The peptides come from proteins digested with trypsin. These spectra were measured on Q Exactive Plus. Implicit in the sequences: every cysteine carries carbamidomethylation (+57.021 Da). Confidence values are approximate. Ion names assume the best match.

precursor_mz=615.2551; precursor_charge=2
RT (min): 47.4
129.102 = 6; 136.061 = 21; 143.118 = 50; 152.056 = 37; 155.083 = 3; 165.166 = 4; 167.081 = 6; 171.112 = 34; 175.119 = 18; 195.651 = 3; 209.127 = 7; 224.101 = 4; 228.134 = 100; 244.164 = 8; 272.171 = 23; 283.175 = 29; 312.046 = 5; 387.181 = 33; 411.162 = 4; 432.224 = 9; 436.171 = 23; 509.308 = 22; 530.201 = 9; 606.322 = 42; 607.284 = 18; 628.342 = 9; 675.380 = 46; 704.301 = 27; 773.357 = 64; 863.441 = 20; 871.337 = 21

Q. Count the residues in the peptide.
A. It contains 11 residues.

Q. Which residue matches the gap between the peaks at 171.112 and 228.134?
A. For a gap of 57.022, the match is glycine (G), with residue mass 57.021.

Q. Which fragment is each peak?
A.
244.164,y2
411.162,y3
607.284,y5
871.337,y7
436.171,y7++
530.201,y9++
171.112,b2
228.134,b3
129.102,y1-H2O
509.308,y5-H3PO4
773.357,y7-H3PO4
387.181,y7-H3PO4++
143.118,a2

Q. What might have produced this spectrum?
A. AVGMPS[Phospho]PVS[Phospho]PK
Match confidence: very strong

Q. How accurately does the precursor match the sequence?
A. Error -0.6 ppm vs. calculated m/z 615.2555.